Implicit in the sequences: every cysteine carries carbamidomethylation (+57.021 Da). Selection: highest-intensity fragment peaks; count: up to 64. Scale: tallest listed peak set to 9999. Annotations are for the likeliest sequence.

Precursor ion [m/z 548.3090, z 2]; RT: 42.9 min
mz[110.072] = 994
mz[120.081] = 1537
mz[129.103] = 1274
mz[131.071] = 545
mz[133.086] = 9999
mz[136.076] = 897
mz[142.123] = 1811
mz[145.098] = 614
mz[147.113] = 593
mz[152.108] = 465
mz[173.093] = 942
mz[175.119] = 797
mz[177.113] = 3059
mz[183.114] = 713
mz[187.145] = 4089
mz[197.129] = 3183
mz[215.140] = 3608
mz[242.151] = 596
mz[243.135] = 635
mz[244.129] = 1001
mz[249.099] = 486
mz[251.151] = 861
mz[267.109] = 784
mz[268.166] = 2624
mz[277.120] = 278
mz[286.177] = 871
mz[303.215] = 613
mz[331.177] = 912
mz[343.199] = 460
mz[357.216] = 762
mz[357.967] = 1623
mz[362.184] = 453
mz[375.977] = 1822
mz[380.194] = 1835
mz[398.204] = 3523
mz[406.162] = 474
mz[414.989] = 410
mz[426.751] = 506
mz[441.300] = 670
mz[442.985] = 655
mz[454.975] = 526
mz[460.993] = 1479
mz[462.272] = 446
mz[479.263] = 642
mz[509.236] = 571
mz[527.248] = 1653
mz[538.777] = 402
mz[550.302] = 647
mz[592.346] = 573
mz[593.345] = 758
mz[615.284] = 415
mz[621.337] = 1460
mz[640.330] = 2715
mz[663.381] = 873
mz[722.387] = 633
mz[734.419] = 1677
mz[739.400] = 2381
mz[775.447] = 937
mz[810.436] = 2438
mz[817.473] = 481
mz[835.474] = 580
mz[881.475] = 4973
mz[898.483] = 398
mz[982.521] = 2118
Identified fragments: {"398.20": "y3 +HLE", "527.25": "y4 +E", "640.33": "y5 +I", "739.40": "y6 +V", "810.44": "y7 +A", "881.48": "y8 +A", "982.52": "y9 +T", "215.14": "b2 +IT", "286.18": "b3 +A", "357.22": "b4 +A", "835.47": "b8", "243.14": "y2-H2O", "380.19": "y3-H2O", "509.24": "y4-H2O", "197.13": "b2-H2O", "268.17": "b3-H2O", "187.15": "a2", "145.10": "int. TA-CO", "173.09": "int. TA", "242.15": "int. AAV", "244.13": "int. TAA", "249.10": "int. EH-H2O", "251.15": "int. HL", "267.11": "int. EH", "343.20": "int. TAAV", "479.26": "int. VIEH", "110.07": "H immonium"}
Best candidate: ITAAVIEHLE (confident)
Molecular formula: C49H82N12O16; Theoretical neutral mass: 1094.5972 Da; Error: +5.7 ppm; Matched intensity: 52%; Bond coverage: 8 of 9; Measured neutral mass: 1094.603 Da; Stretches of unproven order: L9-E10

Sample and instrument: The sample was taken from Homo sapiens. Frag. method: HCD.